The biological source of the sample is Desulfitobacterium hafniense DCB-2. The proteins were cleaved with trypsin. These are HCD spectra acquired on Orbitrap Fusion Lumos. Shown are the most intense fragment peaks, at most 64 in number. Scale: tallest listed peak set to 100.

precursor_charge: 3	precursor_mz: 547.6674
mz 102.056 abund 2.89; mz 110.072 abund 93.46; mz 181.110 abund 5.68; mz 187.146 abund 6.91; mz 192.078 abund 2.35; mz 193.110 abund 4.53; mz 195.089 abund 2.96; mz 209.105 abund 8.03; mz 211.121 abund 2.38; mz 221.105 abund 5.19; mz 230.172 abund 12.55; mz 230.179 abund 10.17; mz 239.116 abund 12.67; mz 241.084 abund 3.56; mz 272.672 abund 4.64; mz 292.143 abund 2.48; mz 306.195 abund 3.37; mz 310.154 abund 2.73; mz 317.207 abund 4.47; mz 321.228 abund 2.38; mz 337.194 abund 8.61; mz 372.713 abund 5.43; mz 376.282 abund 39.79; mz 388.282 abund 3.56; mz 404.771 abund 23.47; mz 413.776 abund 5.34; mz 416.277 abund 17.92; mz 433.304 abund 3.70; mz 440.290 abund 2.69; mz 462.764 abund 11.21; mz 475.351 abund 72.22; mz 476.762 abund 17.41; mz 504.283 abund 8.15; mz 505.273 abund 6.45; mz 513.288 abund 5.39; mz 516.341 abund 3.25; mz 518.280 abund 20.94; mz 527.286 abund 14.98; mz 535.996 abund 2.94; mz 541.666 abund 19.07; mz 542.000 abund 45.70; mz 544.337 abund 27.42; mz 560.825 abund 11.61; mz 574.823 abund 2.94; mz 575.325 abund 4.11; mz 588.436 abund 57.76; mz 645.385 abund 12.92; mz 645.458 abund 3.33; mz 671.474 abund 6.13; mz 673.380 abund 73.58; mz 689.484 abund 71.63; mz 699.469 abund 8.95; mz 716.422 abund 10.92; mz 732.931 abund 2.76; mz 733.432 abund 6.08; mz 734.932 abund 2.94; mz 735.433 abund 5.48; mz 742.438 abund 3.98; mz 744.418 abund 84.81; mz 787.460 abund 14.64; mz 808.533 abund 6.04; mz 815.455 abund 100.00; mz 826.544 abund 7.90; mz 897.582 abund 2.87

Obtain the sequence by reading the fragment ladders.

The neutral mass calculated from the precursor m/z 547.6674 and charge 3+ is 1639.980 Da.

y series, C-terminal residue first, counted from water plus a proton (19.018):
y1 376.282: +357.264 = K(+229.16)
y2 475.351: +99.069 = V
y3 588.436: +113.085 = L/I
y4 689.484: +101.048 = T
y5 826.544: +137.060 = H
y6 897.582: +71.038 = A
Going from the last y ion to the whole peptide (MH+): 743.41 = residues not identified by this step

b ions, from the N-terminus, starting at a proton (1.007):
b1 317.207: +316.200 = S with the terminal +229.16
b2 416.277: +99.070 = V
b3 544.337: +128.060 = Q
b4 673.380: +129.043 = E
b5 744.418: +71.038 = A
b6 815.455: +71.037 = A

Sequence matched: (+229.16)-SVQEAAHTIVK(+229.16) (theoretical mass 1639.966 Da). Caveat: nothing in these steps tells L from I.

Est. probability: 99%
Explained peaks: 102.056 (imm. E), 110.072 (imm. H), 181.110 (int. AH-28), 209.105 (int. AH), 211.121 (int. HT-28), 221.105 (int. HT-18), 230.172 (tag ion), 239.116 (int. HT), 292.143 (int. AHT-18), 310.154 (int. AHT), 317.207 (b_1), 376.282 (y_1), 388.282 (a_2), 404.771 (y_5-18(2+)), 413.776 (y_5(2+)), 416.277 (b_2), 440.290 (y_6-18(2+)), 475.351 (y_2), 476.762 (b_7(2+)), 516.341 (a_3), 518.280 (b_8-18(2+)), 527.286 (b_8(2+)), 541.666 (parent-18(3+)), 544.337 (b_3), 574.823 (b_9-18(2+)), 575.325 (b_9-18(2+) 13C), 588.436 (y_3), 645.385 (a_4), 671.474 (y_4-18), 673.380 (b_4), 689.484 (y_4), 716.422 (a_5), 744.418 (b_5), 787.460 (a_6), 808.533 (y_5-18), 815.455 (b_6), 826.544 (y_5), 897.582 (y_6)